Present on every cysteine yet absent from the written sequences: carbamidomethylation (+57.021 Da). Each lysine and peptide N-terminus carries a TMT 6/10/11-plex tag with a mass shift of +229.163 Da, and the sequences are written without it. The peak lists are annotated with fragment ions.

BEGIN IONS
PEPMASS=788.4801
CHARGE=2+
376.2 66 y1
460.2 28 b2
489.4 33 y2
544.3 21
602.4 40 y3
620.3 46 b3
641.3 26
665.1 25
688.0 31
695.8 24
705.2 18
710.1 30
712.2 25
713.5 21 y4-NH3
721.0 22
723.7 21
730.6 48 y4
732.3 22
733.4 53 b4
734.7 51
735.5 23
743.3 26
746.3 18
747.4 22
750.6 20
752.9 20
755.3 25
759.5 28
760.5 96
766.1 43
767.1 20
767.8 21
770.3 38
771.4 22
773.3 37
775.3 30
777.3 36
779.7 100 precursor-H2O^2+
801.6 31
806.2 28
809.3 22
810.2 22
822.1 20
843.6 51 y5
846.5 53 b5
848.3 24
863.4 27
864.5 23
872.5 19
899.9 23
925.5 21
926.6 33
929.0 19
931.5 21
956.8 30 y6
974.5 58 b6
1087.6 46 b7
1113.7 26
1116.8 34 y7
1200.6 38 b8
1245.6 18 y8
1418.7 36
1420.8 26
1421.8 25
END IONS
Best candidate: TECIIQLLK (secure, 99%)
PTMs: only the fixed ones
Formula: C65[13C]8H128N14[15N]2O19S
Intensity explained: 37%
Backbone bonds with an ion: 8 of 8
Protein: Midasin (MDN1, Q12019)
Location: 1670-1678
Species: Saccharomyces cerevisiae
Precursor neutral mass: 1574.946 Da
Residues the ladder does not order: none

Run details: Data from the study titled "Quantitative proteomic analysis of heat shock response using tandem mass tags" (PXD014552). The sample is from Saccharomyces cerevisiae. Conditions of this sample: run type: fraction series; method: TMT 2-plex, multinotch SPS-MS3, Orbitrap Fusion; fraction: super-fraction 4. Fragment tolerance: 0.5 m/z.